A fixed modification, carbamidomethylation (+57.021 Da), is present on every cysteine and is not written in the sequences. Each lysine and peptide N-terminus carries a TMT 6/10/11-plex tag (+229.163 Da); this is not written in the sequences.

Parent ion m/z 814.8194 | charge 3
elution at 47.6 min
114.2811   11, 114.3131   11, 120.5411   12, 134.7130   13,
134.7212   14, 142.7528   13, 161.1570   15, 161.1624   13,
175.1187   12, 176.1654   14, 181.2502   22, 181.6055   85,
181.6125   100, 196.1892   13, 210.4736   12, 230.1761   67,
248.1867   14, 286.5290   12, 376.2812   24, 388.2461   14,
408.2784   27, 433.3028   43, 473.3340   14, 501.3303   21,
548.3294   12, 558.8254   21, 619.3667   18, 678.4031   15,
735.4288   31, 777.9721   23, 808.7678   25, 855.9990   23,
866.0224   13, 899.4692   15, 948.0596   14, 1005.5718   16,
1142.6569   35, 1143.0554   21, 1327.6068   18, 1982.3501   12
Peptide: TGIPDADKVNIQIADGK
Confidence: almost certain
Other contenders: none
Mods: only the fixed ones; Monoisotopic mass: 2441.4098 Da; Precursor mass error: +10.9 ppm; Share of listed intensity explained: 29%; Cleavages seen: 10 of 16; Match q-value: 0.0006; Measured neutral mass: 2441.436 Da
Annotation:
376.28	y1
388.25	b2
433.30	y2
473.33	a3
501.33	b3
548.33	y3
619.37	y4
678.40	b9^2
735.43	b10^2
856.00	b12^2
899.47	b7
948.06	b14^2
1005.57	b15^2

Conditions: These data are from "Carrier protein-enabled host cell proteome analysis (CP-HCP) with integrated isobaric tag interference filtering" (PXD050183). The sample was prepared from Escherichia coli. Sample details: strain: DH5-alpha; material: cell lysate digest; medium: LB broth. Digestion protease: trypsin. These are HCD spectra acquired on Orbitrap Fusion.